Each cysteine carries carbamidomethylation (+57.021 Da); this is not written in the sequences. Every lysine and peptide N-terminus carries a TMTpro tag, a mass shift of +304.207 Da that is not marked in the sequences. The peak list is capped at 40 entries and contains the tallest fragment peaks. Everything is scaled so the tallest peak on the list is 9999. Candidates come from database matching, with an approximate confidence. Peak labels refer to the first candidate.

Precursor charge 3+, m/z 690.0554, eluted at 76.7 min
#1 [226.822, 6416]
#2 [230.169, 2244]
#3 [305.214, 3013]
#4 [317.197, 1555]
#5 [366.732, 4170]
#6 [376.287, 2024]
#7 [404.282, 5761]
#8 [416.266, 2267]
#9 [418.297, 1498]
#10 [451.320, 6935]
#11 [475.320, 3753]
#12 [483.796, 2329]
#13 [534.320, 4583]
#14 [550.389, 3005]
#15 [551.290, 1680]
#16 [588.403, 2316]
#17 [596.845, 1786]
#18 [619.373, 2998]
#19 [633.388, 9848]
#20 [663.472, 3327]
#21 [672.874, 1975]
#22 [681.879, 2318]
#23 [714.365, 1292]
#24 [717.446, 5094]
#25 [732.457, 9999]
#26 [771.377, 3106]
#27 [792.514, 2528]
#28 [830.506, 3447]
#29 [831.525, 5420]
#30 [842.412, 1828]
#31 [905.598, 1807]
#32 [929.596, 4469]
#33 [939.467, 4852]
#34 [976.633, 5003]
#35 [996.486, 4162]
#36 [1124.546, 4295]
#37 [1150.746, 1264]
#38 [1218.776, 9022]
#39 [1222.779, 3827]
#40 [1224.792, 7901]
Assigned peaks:
mz,ion
305.214,tag ion
534.320,b2
551.290,y5
633.388,b3
732.457,b4
771.377,y7
831.525,b5
842.412,y8
939.467,y9
996.486,y10
1124.546,y12
Candidate: TQVVVLGAGPAGYSAAFR
Match probability: 0.99
Molecular formula: C88[13C]7H151N23[15N]2O26 | Precursor error: +0.3 ppm | Share of listed intensity explained: 34% | Cleavages seen: 10 of 17 | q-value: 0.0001 | Neutral mass: 2067.144 Da | Stretches of unproven order: T1-Q2, G7-A8, G12-Y13, S14-R18

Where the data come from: Enzyme: trypsin. The peptides were measured on Orbitrap Fusion Lumos.